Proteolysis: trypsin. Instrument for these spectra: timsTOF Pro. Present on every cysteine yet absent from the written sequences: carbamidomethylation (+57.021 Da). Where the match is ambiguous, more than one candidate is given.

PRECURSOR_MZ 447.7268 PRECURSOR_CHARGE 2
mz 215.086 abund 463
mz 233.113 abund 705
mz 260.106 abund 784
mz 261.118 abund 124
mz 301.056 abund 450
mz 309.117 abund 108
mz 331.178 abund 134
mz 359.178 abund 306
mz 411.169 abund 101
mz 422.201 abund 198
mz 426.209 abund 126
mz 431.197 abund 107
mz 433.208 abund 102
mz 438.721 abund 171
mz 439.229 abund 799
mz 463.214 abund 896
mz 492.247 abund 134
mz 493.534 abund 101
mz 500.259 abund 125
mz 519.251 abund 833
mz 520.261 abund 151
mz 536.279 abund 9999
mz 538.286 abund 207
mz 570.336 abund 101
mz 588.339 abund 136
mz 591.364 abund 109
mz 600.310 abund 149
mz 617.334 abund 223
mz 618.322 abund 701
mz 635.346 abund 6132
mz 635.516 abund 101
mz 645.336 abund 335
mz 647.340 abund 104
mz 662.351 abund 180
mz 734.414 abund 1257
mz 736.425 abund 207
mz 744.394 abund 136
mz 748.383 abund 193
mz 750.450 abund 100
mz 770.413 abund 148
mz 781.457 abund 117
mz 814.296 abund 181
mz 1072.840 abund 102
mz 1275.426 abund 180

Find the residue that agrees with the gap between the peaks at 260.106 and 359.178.
The observed gap, 99.072, agrees with the residue mass of valine (V), 99.068.

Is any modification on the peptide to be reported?
No, nothing to report.

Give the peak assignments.
- y3, 439.23
- y4, 536.28
- y5, 635.35
- y6, 734.41
- b2, 260.11
- b3, 359.18
- y3-NH3, 422.20
- y4-NH3, 519.25
- y5-H2O, 617.33
- y5-NH3, 618.32
- a3, 331.18
- p-H2O^2, 438.72

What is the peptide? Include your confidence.
CVVPYTR - confident, 98%

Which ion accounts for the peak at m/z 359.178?
The peak at m/z 359.178 is assigned to b3, which represents the first 3 residues (CVV), charge 1+.

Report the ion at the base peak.
What appears at m/z 536.279 is y4, namely the last 4 residues (PYTR), charge 1+.

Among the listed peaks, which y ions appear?
y3, y4, y5 and y6.

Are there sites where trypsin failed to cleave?
Zero missed sites.